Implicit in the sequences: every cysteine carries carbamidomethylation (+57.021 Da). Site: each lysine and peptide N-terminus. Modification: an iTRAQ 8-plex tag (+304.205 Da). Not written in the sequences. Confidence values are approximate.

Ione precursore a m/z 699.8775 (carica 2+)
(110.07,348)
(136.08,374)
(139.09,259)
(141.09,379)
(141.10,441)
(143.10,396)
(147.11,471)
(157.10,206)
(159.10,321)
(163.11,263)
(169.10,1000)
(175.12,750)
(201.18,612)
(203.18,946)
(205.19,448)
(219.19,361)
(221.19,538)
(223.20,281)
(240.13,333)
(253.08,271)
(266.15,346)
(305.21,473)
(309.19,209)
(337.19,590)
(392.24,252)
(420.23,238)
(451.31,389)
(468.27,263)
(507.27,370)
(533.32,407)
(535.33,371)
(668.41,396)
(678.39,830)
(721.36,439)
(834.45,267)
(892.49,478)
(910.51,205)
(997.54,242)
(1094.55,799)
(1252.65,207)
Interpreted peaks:
175.12  y(1)+
678.39  y(5)+
892.49  y(7)+
392.24  b(1)+
507.27  b(2)+
721.36  b(4)+
834.45  b(5)+
136.08  imm. Y
Match: SDVDLYQVR
Reliability: near certain, 99%
Mods: only the fixed ones; Formula: C54[13C]7H99N16[15N]O20; Calculated monoisotopic mass: 1397.7457 Da; Mass error: -3.8 ppm; Matched intensity: 22%; Cleavages seen: 5 of 8; Protein's organism: Sus scrofa; Observed mass: 1397.740 Da

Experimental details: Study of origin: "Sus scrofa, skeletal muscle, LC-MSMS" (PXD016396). Sample: Sus scrofa domesticus. Sample details: run type: fraction series; strain: Duroc x Landrace x Large White crossbred; material: longissimus dorsi skeletal muscle; multiplexed diets: control (1.31% lysine), lysine deficiency (0.83% lysine), lysine rescue, pooled reference; fraction: 10. Cleaved with trypsin. How were the spectra acquired? On Orbitrap Fusion, using HCD.